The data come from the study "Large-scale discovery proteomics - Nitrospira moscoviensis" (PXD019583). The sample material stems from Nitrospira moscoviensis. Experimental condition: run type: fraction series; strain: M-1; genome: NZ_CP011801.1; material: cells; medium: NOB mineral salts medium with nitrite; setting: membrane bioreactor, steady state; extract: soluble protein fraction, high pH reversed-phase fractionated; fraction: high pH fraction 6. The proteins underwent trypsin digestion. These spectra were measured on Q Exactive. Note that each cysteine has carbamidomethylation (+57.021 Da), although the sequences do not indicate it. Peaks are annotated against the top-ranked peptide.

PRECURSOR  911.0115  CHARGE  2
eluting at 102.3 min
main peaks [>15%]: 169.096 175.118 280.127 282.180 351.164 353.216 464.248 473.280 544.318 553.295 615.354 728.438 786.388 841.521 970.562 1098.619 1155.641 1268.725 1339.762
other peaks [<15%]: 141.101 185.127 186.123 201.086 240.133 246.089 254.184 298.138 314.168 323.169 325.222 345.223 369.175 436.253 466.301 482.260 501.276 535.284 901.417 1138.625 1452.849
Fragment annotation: [(175.118, "y_1"), (345.223, "y_3"), (473.280, "y_5"), (544.318, "y_6"), (615.354, "y_7"), (728.438, "y_8"), (841.521, "y_9"), (970.562, "y_10"), (1098.619, "y_11"), (1155.641, "y_12"), (1268.725, "y_13"), (1339.762, "y_14"), (1452.849, "y_15"), (201.086, "b_2"), (298.138, "b_3"), (369.175, "b_4"), (482.260, "b_5"), (553.295, "b_6"), (1138.625, "y_12-17"), (280.127, "b_3-18"), (351.164, "b_4-18"), (464.248, "b_5-18"), (535.284, "b_6-18"), (141.101, "internal AP-28"), (169.096, "internal AP"), (185.127, "internal AL"), (240.133, "internal APA"), (282.180, "internal PAL"), (353.216, "internal APAL"), (466.301, "internal PALAL")]
Leading candidate: EAPALALGQELLAAGAAVR
Estimated probability: 99%
Runners-up: none
Formula: C80H137N23O25 | Monoisotopic mass: 1820.0156 Da | Share of listed intensity explained: 90% | Protein match: UDP-glucose 6-dehydrogenase (udg, A0A0K2GIT0) | Residues: 331-349 | Species: Nitrospira moscoviensis | Stretches of unproven order: E1-A2, G15-A16, A17-V18